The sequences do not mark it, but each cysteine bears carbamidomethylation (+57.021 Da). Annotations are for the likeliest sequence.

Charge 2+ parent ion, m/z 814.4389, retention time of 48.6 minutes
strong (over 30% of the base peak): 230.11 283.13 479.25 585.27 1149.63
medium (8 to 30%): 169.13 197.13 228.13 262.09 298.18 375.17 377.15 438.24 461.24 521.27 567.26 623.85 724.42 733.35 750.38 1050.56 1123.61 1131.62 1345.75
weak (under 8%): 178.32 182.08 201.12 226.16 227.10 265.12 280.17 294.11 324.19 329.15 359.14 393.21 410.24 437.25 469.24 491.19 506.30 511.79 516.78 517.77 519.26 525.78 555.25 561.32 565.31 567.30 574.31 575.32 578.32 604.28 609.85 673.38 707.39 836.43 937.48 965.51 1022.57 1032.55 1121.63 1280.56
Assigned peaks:
182.08  y1
283.13  y2
479.25  y4
578.32  y5
707.39  b6
836.43  b7
937.48  b8
469.24  b8++
1050.56  b9
525.78  b9++
1149.63  b10
575.32  b10++
623.85  b11++
1345.75  b12
673.38  b12++
265.12  y2-H2O
461.24  y4-H2O
561.32  b5-H2O
1032.55  b9-H2O
516.78  b9-H2O++
1131.62  b10-H2O
1022.57  a9
1121.63  a10
280.17  int. PVT-H2O
298.18  int. PVT
Top candidate: ALKEHQETIVPVTY - 99%
PTMs: none
Calculated monoisotopic mass: 1626.8617 Da
Matched intensity: 40%
Bonds covered: 8 of 13
Source protein: Arylsulfatase F (ARSF, P54793)
Location: 537-550
Protein's organism: Homo sapiens
Precursor neutral mass: 1626.863 Da
Cleavage: one end was not made by the enzyme
Order not fixed by the main ion series: A1-Q6

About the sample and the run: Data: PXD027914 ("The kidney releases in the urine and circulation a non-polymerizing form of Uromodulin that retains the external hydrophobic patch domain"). The sample material stems from Homo sapiens. Conditions of this sample: method: Orbitrap Fusion Lumos, chymotrypsin digest, EThcD. The protease here was chymotrypsin. Peptides were fragmented with HCD.